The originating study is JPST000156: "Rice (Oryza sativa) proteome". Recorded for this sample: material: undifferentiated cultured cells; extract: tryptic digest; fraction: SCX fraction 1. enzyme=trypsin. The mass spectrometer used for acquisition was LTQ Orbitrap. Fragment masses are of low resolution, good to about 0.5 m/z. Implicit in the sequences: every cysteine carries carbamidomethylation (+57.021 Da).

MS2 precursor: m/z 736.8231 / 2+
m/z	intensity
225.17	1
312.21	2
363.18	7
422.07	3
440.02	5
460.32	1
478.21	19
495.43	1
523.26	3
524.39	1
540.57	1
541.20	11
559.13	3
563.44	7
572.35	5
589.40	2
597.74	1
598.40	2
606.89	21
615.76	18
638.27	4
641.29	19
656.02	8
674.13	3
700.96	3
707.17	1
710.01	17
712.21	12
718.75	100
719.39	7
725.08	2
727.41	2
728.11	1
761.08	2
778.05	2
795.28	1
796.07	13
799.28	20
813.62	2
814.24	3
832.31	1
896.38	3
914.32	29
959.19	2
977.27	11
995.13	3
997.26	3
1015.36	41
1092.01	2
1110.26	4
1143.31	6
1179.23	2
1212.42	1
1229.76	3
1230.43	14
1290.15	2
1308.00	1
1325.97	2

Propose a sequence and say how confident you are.
ELSQTDSAYDSEK
Chance of being right: 99%

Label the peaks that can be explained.
| m/z | ion |
|---|---|
| 363.18 | y3 |
| 478.21 | y4 |
| 641.29 | y5 |
| 712.21 | y6 |
| 799.28 | y7 |
| 914.32 | y8 |
| 1015.36 | y9 |
| 1143.31 | y10 |
| 572.35 | y10²⁺ |
| 1230.43 | y11 |
| 615.76 | y11²⁺ |
| 559.13 | b5 |
| 674.13 | b6 |
| 832.31 | b8 |
| 1110.26 | b10 |
| 896.38 | y8-H2O |
| 997.26 | y9-H2O |
| 606.89 | y11-H2O²⁺ |
| 440.02 | b4-H2O |
| 541.20 | b5-H2O |
| 814.24 | b8-H2O |
| 977.27 | b9-H2O |

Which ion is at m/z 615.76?
The signal at m/z 615.76 corresponds to y11²⁺, namely the last 11 residues (SQTDSAYDSEK), charge 2+.

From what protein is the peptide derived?
60 kDa chaperonin alpha subunit (LOC_Os03g64210, Q7X9A7), residues 392 to 404 (other genes whose proteins hold it: 1).

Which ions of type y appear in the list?
y3, y4, y5, y6, y7, y8, y9, y10 and y11.

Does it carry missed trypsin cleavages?
No.